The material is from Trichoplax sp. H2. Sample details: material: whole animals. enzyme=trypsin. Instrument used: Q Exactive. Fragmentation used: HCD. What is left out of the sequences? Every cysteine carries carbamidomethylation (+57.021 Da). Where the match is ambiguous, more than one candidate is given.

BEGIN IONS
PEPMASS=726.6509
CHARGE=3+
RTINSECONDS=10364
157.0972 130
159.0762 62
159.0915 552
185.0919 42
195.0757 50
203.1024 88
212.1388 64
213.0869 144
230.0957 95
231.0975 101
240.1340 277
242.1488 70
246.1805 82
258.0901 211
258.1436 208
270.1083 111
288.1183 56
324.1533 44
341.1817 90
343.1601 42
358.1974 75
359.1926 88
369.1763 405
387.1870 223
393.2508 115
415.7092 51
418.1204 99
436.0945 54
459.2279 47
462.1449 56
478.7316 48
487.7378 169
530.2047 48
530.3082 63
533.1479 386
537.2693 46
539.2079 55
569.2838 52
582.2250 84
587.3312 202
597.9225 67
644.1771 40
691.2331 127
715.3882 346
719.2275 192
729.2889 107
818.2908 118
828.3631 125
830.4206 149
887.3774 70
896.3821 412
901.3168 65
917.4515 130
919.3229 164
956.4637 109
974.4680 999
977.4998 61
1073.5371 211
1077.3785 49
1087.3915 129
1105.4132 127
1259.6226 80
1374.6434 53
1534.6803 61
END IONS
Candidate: VGTEPCCDWVGSDGAGHFVK, 0.99
Molecular formula: C93H136N26O31S2; Calculated monoisotopic mass: 2176.9306 Da; Share of listed intensity explained: 86%; Backbone bonds with an ion: 15 of 19; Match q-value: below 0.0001; Order taken from the database: V1-G2, P5-C6, G14-A15, V19-K20
Explained peaks: b2+ = 157.0972, int GT = 159.0762, immonium W = 159.0915, int TE-CO = 203.1024, int TE-H2O = 213.0869, int PC-CO = 230.0957, int TE = 231.0975, b3-H2O+ = 240.1340, y2+ = 246.1805, int PC = 258.0901, b3+ = 258.1436, int GTE-H2O = 270.1083, int GTE = 288.1183, y7++ = 358.1974, a4+ = 359.1926, b4-H2O+ = 369.1763, b4+ = 387.1870, y3+ = 393.2508, y8++ = 415.7092, int PCC = 418.1204, int CCD = 436.0945, y9++ = 459.2279, int CDW = 462.1449, y10-H2O++ = 478.7316, y10++ = 487.7378, y4+ = 530.3082, int PCCD = 533.1479, y11++ = 537.2693, y5+ = 587.3312, y7+ = 715.3882, int PCCDW = 719.2275, int PCCDWV = 818.2908, y8+ = 830.4206, y16-H2O++ = 887.3774, y16++ = 896.3821, b8-H2O+ = 901.3168, y9+ = 917.4515, b8+ = 919.3229, y10-H2O+ = 956.4637, y10+ = 974.4680, y11+ = 1073.5371, b9-H2O+ = 1087.3915, b9+ = 1105.4132, y12+ = 1259.6226, y13+ = 1374.6434, y14+ = 1534.6803